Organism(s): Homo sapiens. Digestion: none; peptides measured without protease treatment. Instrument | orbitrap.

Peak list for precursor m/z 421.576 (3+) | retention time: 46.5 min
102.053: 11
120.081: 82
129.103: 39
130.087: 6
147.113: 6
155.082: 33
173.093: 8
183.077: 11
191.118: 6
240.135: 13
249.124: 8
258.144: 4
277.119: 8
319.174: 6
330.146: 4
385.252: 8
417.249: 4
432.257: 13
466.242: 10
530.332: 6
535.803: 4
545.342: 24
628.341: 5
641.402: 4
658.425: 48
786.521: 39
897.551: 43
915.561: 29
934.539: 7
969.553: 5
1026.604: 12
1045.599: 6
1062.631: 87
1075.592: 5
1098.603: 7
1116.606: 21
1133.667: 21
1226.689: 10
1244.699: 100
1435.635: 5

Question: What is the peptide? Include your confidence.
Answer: EAFEKLIREK
Posterior probability: 0.99

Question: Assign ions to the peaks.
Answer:
  147.113 y1
  432.257 y3
  545.342 y4
  658.425 y5
  786.521 y6
  915.561 y7
  1062.631 y8
  1133.667 y9
  1116.606 b9
  129.103 y1-H2O
  130.087 y1-NH3
  258.144 y2-H2O
  641.402 y5-NH3
  385.252 y6-NH3++
  897.551 y7-H2O
  1045.599 y8-NH3
  183.077 b2-H2O
  330.146 b3-H2O
  969.553 b8-H2O
  1098.603 b9-H2O
  102.053 a1
  173.093 a2
  249.124 FE-CO internal
  277.119 FE internal
  120.081 imm F

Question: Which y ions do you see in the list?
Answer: y1, y3, y4, y5, y6, y7, y8 and y9.

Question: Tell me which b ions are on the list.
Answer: b9.